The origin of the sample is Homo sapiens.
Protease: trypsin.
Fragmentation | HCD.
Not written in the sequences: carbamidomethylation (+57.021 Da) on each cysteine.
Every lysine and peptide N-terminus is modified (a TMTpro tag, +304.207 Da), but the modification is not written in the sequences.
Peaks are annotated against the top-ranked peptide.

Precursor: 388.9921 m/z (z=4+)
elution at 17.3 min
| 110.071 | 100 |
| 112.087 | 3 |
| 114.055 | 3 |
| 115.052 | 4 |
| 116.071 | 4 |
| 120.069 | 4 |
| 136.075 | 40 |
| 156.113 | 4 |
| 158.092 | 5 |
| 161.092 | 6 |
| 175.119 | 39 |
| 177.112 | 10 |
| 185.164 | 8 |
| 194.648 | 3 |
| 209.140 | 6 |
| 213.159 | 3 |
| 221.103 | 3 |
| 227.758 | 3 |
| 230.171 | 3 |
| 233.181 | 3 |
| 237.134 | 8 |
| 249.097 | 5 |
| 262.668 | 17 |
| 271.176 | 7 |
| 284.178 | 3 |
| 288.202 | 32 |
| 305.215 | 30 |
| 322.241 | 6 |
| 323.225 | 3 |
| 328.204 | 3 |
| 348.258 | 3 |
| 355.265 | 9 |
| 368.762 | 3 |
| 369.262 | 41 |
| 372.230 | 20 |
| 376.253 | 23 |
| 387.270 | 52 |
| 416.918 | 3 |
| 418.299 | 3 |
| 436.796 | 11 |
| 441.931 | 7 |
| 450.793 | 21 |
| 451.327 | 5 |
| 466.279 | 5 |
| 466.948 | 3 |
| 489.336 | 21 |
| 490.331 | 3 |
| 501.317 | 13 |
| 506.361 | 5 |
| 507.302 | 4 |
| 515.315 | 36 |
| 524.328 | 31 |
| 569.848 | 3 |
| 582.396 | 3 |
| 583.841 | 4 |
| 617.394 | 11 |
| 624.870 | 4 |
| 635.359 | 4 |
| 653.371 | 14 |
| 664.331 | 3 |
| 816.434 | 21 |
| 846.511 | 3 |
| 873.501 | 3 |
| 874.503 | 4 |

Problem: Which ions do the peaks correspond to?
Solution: 175.12 = y1, 288.20 = y2, 387.27 = y3, 524.33 = y4, 262.67 = y4++, 653.37 = y5, 816.43 = y6, 369.26 = b1++, 450.79 = b2++, 515.32 = b3++, 583.84 = b4++, 158.09 = y1-NH3, 271.18 = y2-NH3, 507.30 = y4-NH3, 635.36 = y5-H2O, 185.16 = internal VI-CO, 209.14 = internal HV-CO, 213.16 = internal VI, 237.13 = internal HV, 110.07 = H immonium, 112.09 = R-NH3 immonium, 136.08 = Y immonium, 305.22 = cleaved tag

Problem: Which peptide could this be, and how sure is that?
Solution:
#1 KYEHVIR - 99%

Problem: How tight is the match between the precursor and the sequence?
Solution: Calculated m/z: 388.9918; error: +0.7 ppm.